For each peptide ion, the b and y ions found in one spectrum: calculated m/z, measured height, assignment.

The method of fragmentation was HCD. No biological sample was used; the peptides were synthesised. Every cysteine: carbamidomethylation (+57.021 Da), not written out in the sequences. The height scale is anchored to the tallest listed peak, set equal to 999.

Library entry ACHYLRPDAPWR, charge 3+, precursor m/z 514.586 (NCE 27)
175.119 50 y1
232.075 140 b2
369.134 90 b3
371.188 20 y6 2+
401.195 150 b6 2+
449.238 60 y7 2+
458.251 50 y3
505.780 220 y8 2+
507.235 90 b8 2+
529.288 160 y4
532.197 30 b4
542.753 20 b9 2+
587.312 549 y9 2+
591.280 20 b10 2+
655.841 999 y10 2+
684.319 10 b11 2+
735.857 50 y11 2+
741.368 60 y6

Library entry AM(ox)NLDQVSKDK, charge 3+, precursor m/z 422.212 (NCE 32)
147.113 180 y1
219.080 310 b2
239.137 70 y4 2+
262.140 490 y2
288.671 30 y5 2+
333.123 200 b3
352.701 40 y6 2+
390.235 160 y3
410.214 110 y7 2+
446.207 130 b4
466.756 100 y8 2+
477.267 999 y4
523.777 120 y9 2+
561.234 130 b5
576.335 370 y5
597.295 60 y10 2+
689.292 40 b6
704.394 140 y6
819.421 450 y7
932.505 60 y8
1046.548 10 y9

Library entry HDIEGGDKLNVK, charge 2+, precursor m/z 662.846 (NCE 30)
147.113 150 y1
246.181 70 y2
253.093 999 b2
360.224 70 y3
366.177 280 b3
495.220 250 b4
540.259 60 b10 2+
589.794 280 b11 2+
594.317 300 y11 2+
601.403 180 y5
724.290 220 b7
830.473 360 y8
852.385 70 b8
959.516 330 y9
1072.600 559 y10
1079.512 60 b10
1187.627 320 y11

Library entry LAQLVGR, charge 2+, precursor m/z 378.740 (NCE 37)
175.119 859 y1
185.128 350 b2
232.140 689 y2
313.187 340 b3
331.209 939 y3
426.271 20 b4
444.293 999 y4
572.352 679 y5
643.389 749 y6

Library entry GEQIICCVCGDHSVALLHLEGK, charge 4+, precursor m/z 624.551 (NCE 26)
147.113 30 y1
187.071 318 b2
204.134 45 y2
292.164 30 y5 2+
315.130 666 b3
428.214 303 b4
446.261 45 y4
512.593 30 y14 3+
541.298 91 b5
583.320 91 y5
598.959 91 y16 3+
602.346 30 y11 2+
652.303 999 y17 3+
683.982 30 b18 3+
688.370 136 y13 2+
689.997 636 y18 3+
696.404 45 y6
727.692 182 y19 3+
768.385 363 y14 2+
770.378 91 y20 3+
817.920 303 y15 2+
880.525 91 y8
897.935 530 y16 2+
977.950 545 y17 2+
979.594 30 y9
1034.492 91 y18 2+
1066.625 30 y10

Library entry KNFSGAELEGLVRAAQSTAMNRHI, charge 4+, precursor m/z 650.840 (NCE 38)
132.102 605 y1
269.161 237 y2
335.676 131 y5 2+
371.195 105 y6 2+
539.305 316 y4
605.304 316 b6
623.327 105 b12 2+
670.345 578 y5
678.352 105 y12 2+
727.886 158 y13 2+
734.347 500 b7
741.382 473 y6
784.428 237 y14 2+
812.939 999 y15 2+
836.444 131 b16 2+
842.430 210 y7
847.431 158 b8
877.460 842 y16 2+
929.462 237 y8
930.484 131 b18 2+
934.002 473 y17 2+
998.523 237 y18 2+
1062.553 237 y20 2+
1106.069 316 y21 2+

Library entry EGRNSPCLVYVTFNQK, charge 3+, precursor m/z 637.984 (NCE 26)
147.113 30 y1
275.171 20 y2
321.154 20 b6 2+
389.214 110 y3
401.169 230 b7 2+
450.235 60 y7 2+
457.711 470 b8 2+
507.245 350 b9 2+
536.283 150 y4
544.247 50 b5
588.777 160 b10 2+
637.330 669 y5
684.853 10 y11 2+
688.835 30 b12 2+
736.399 559 y6
801.331 200 b7
899.462 999 y7
914.415 420 b8
998.531 280 y8
1013.483 370 b9
1111.615 50 y9
1176.547 80 b10

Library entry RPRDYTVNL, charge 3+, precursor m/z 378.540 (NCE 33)
132.102 300 y1
205.635 30 b3 2+
246.145 20 y2
254.161 30 b2
263.148 999 b4 2+
344.680 360 b5 2+
395.204 889 b6 2+
444.738 160 b7 2+
501.759 440 b8 2+
688.353 10 b5
789.400 30 b6